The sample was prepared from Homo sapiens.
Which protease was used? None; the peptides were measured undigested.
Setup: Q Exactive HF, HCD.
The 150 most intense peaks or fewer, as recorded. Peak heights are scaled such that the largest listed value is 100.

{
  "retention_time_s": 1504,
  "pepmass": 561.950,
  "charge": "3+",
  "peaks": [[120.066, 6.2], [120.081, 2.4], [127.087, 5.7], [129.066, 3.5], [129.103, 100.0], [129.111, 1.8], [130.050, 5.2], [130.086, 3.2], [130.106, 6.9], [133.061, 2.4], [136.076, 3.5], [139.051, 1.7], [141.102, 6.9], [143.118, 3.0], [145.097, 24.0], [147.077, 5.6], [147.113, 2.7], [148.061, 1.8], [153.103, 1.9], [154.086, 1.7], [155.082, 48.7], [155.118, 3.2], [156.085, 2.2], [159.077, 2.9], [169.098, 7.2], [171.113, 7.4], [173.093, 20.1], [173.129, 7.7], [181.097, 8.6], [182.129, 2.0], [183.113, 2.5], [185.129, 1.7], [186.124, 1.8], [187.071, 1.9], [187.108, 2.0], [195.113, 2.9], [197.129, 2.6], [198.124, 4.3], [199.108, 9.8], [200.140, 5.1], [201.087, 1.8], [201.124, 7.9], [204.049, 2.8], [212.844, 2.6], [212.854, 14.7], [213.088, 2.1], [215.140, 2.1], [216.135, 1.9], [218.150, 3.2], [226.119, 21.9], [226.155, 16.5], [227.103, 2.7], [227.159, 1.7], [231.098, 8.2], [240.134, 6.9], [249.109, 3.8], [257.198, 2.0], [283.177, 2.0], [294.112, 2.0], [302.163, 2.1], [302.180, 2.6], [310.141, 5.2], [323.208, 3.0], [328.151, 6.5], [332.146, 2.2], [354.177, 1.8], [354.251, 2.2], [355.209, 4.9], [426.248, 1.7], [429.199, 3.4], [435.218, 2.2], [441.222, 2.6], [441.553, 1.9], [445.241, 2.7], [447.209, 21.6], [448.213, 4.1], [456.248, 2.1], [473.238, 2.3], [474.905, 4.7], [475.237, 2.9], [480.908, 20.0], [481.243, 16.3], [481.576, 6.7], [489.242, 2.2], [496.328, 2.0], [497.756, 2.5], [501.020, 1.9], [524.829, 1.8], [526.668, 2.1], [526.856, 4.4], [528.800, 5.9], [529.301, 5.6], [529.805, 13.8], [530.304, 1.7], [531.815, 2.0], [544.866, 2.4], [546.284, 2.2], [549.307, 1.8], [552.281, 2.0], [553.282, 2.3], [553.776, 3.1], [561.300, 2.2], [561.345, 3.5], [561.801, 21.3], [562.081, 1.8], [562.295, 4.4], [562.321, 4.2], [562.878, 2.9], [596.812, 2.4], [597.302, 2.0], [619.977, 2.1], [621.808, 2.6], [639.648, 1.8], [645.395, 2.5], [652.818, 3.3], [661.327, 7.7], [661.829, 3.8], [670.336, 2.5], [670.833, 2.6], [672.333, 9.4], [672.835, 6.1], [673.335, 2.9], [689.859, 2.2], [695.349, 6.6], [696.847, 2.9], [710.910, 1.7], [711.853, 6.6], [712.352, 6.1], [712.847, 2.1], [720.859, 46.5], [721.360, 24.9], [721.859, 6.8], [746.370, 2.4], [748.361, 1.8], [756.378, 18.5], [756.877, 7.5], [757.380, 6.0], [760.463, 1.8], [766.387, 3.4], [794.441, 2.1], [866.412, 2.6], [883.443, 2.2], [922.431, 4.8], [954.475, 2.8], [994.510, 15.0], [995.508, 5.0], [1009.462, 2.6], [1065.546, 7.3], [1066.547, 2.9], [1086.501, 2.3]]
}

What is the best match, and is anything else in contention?
ATAPTRPQDGNKPTET (99%)

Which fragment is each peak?
120.066 y1, 249.109 y2, 447.209 y4, 746.370 y7, 1086.501 y10, 621.808 y11++, 672.333 y12++, 720.859 y13++, 480.908 y13+++, 756.378 y14++, 173.093 b2, 231.098 y2-H2O, 332.146 y3-H2O, 429.199 y4-H2O, 711.853 y13-H2O++, 155.082 b2-H2O, 226.119 b3-H2O, 489.242 b10-H2O++, 145.097 a2, 216.135 a3, 310.141 internal-PTE-H2O, 328.151 internal-PTE, 355.209 internal-PTR, 426.248 internal-APTR, 456.248 internal-KPTE, 695.349 internal-PTRPQD, 156.085 b2-H2O iso1, 448.213 y4 iso1, 481.243 y13+++ iso1, 481.576 y13+++ iso2, 672.835 y12++ iso1, 673.335 y12++ iso2, 712.352 y13-H2O++ iso1, 712.847 y13-H2O++ iso2, 721.360 y13++ iso1, 721.859 y13++ iso2, 756.877 y14++ iso1, 757.380 y14++ iso2